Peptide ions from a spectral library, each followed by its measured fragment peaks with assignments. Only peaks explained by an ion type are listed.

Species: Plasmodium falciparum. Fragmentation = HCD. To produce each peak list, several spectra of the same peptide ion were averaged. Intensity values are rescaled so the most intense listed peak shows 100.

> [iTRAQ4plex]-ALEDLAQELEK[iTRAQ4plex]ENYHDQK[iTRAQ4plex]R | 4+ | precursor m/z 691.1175
(110.072,35) <immonium H>
(136.076,38) <immonium Y>
(145.108,39) <tag ion>
(157.134,15) <internal LA-CO>
(175.119,58) <y1>
(185.128,12) <internal LA>
(188.150,11) <a1>
(200.103,10) <internal AQ>
(215.139,17) <internal LE-CO>
(216.147,15) <b1>
(243.134,8) <internal LE>
(245.077,9) <internal ED>
(288.194,63) <y3^2>
(288.691,17) <y3^2 13C>
(345.705,10) <y4^2>
(358.161,10) <internal LED>
(402.249,7) <internal EK[iTRAQ4plex]>
(414.234,11) <y5^2>
(429.199,6) <internal EDLA>
(458.274,19) <b3>
(495.766,12) <y6^2>
(573.302,100) <b4>
(575.377,22) <y3>
(583.317,26) <y11^3>
(658.395,8) <a5>
(669.017,13) <y13^3>
(686.386,56) <b5>
(686.614,28) <precursor-H2O^4>
(686.864,48) <precursor-NH3^4>
(687.115,52) <precursor-NH3^4 13C>
(687.362,49) <precursor-NH3^4 13C2>
(730.391,22) <y15^3>
(753.408,25) <y9^2>
(757.424,33) <b6>
(817.927,22) <y10^2>
(829.447,12) <b12^2>
(885.480,11) <b7>
(930.487,11) <y12-NH3^2>
(938.995,35) <y12^2>
(994.509,21) <y13-NH3^2>
(1003.021,18) <y13^2>
(1014.525,11) <b8>
(1038.542,26) <y14^2>
Probability: 99%

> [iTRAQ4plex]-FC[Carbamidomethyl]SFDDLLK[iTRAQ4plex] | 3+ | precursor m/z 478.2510
(133.044,1) <immonium C(cam)>
(145.109,15) <tag ion>
(199.182,4) <internal LL-CO>
(201.125,8) <internal DL-CO>
(202.654,1) <y2^2>
(203.068,1) <internal DD-CO>
(207.114,3) <internal SF-CO>
(227.177,1) <internal LL>
(229.120,2) <internal DL>
(231.063,3) <internal DD>
(235.109,1) <internal SF>
(263.104,3) <internal FD>
(264.184,3) <a1>
(274.190,1) <y1-NH3>
(291.216,100) <y1>
(292.179,10) <b1>
(404.301,59) <y2>
(424.216,3) <a2>
(452.211,8) <b2>
(511.249,3) <a3>
(517.387,5) <y3>
(521.233,10) <b3-H2O>
(539.244,11) <b3>
(632.415,3) <y4>
(658.318,2) <a4>
(668.303,3) <b4-H2O>
(686.314,2) <b4>
(747.442,1) <y5>
(801.342,7) <b5>
(898.357,1) <b6-H2O>
(916.369,15) <b6>
Probability: 99%